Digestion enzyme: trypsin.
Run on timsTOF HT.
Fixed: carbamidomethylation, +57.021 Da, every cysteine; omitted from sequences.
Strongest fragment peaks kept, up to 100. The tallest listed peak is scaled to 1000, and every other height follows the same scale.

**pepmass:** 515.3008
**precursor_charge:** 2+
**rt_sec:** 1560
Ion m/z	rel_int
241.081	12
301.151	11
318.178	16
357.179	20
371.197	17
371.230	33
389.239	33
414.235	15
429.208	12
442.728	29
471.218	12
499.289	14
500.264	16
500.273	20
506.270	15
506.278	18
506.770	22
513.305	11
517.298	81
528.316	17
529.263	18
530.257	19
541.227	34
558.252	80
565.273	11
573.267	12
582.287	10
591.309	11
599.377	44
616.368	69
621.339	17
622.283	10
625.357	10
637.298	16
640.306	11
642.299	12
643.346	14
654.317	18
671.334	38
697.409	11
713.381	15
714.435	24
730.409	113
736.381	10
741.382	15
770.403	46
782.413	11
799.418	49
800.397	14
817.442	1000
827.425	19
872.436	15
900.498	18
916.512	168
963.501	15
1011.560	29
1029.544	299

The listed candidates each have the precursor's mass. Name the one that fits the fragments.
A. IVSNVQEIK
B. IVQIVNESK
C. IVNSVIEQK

Answer: A

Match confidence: 99%
Fragment annotation: 301.151 int VSN, 357.179 int VQE, 371.230 y3-H2O, 389.239 y3, 414.235 b4, 429.208 int SNVQ, 471.218 int NVQE, 499.289 y4-H2O, 500.273 y4-NH3, 513.305 b5, 517.298 y4, 616.368 y5, 713.381 y6-NH3, 730.409 y6, 770.403 b7, 817.442 y7, 916.512 y8